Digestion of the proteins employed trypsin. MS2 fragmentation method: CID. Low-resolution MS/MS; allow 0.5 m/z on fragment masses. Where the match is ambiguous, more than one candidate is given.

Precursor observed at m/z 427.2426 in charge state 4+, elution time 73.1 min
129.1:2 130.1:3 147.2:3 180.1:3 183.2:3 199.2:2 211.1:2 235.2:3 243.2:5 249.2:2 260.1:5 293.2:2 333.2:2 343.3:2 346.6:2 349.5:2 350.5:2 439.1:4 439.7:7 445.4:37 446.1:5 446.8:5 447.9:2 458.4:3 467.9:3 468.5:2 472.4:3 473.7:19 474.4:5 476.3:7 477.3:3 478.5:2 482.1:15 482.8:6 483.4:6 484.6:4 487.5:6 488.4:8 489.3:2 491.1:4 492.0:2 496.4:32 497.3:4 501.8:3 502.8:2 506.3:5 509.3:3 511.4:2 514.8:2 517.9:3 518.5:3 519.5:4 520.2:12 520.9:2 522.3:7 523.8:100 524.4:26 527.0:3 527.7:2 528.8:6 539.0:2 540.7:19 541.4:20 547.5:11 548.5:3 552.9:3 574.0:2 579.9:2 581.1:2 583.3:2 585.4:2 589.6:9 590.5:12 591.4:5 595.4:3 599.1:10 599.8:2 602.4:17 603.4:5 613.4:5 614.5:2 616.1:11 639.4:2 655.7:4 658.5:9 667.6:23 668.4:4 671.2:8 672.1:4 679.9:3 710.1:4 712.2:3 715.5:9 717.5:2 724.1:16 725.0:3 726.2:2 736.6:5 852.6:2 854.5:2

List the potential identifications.
* HPLQHIQHLNDILK (confidence 99%)

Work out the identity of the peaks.
m/z 147.2: y1
m/z 488.4: y4
m/z 602.4: y5
m/z 715.5: y6
m/z 852.6: y7
m/z 547.5: y9 2+
m/z 616.1: y10 2+
m/z 523.8: y13 3+
m/z 235.2: b2
m/z 476.3: b4
m/z 613.4: b5
m/z 854.5: b7
m/z 496.4: b8 2+
m/z 667.6: b11 2+
m/z 445.4: b11 3+
m/z 724.1: b12 2+
m/z 658.5: b11-H2O 2+
m/z 477.3: b4 iso1
m/z 489.3: y4 iso1
m/z 603.4: y5 iso1
m/z 614.5: b5 iso1

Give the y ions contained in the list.
y1, y4, y5, y6, y7, y9, y10 and y13.

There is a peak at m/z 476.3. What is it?
The peak at m/z 476.3 is assigned to b4, which represents the first 4 residues (HPLQ), charge 1+.